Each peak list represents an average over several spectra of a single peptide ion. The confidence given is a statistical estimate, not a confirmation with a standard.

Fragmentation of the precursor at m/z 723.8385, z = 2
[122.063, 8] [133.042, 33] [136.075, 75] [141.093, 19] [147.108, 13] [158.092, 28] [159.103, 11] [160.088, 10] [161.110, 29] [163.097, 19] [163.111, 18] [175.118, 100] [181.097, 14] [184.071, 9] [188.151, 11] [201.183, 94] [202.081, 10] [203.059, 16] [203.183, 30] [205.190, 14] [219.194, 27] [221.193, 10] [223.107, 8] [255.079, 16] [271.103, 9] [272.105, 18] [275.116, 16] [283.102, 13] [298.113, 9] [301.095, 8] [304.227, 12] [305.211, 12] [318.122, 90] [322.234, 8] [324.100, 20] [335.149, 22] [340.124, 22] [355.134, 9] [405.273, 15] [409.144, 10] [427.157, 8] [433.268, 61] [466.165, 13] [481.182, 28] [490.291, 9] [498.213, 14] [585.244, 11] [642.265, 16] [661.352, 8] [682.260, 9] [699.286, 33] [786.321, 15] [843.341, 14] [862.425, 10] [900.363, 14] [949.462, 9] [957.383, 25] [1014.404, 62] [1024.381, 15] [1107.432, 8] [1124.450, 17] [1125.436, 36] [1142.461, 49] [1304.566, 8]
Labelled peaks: imm(C(cam)) (133.042) | imm(Y) (136.075) | y1-17 (158.092) | y1 (175.118) | internal-GGS-18 (184.071) | internal-GGS (202.081) | tag ion (305.211) | y2-17 (318.122) | internal-YC[Carbamidomethyl] (324.100) | y2 (335.149) | a1 (405.273) | b1 (433.268) | y3-17 (481.182) | b2 (490.291) | y3 (498.213) | y4 (585.244) | y5 (642.265) | b5 (661.352) | y6-17 (682.260) | y6 (699.286) | y7 (786.321) | y8 (843.341) | b8 (862.425) | y9 (900.363) | b9 (949.462) | y10 (957.383) | y11 (1014.404)
Candidates: {"[iTRAQ8plex]-QGGGGSGGSYC[Carbamidomethyl]R": "secure, 99%"}
Modifications: an iTRAQ 8-plex tag on the N-terminus and carbamidomethylation on C11; Theoretical neutral mass: 1445.6624 Da; Share of listed intensity explained: 54%; Cleavages seen: 11 of 11; Stretches of unproven order: none

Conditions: Sample from Arabidopsis thaliana. Precursors were fragmented using HCD.